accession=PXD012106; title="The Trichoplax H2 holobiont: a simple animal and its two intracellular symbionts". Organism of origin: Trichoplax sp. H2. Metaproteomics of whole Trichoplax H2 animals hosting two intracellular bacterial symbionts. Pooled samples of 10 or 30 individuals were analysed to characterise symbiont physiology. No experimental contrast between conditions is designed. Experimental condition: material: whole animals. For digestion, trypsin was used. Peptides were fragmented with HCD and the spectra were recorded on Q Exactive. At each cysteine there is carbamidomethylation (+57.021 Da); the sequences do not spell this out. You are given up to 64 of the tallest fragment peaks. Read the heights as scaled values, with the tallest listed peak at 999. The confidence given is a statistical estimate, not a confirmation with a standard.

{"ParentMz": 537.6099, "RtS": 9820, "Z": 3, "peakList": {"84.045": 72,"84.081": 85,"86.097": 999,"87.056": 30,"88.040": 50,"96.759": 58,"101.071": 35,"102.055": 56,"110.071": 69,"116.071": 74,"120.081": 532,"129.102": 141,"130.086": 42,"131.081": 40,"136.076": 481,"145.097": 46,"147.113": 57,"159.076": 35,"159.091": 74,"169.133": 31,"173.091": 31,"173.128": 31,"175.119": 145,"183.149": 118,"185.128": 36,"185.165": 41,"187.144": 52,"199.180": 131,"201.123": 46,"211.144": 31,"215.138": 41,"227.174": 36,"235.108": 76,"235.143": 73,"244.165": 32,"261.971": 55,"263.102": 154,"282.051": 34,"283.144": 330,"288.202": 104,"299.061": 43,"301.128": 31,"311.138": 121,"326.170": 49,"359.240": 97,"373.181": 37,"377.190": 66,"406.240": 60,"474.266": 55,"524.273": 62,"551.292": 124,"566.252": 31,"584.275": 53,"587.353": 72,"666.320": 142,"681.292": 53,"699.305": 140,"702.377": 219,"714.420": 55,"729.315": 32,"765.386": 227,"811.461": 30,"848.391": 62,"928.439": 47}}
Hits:
  SREPNDPIDIDLAR, high
PTMs: none; Monoisotopic mass: 1609.8060 Da; Matched intensity: 33%; Precursor neutral mass: 1609.808 Da
Annotation: [(175.119, "y1"), (359.240, "y3"), (474.266, "y4"), (587.353, "y5"), (702.377, "y6"), (373.181, "b3"), (584.275, "b5"), (699.305, "b6"), (681.292, "b6-H2O"), (326.170, "internal DPI"), (84.045, "Imm-E-H2O"), (86.097, "Imm-L/I"), (87.056, "Imm-N"), (88.040, "Imm-D"), (102.055, "Imm-E")]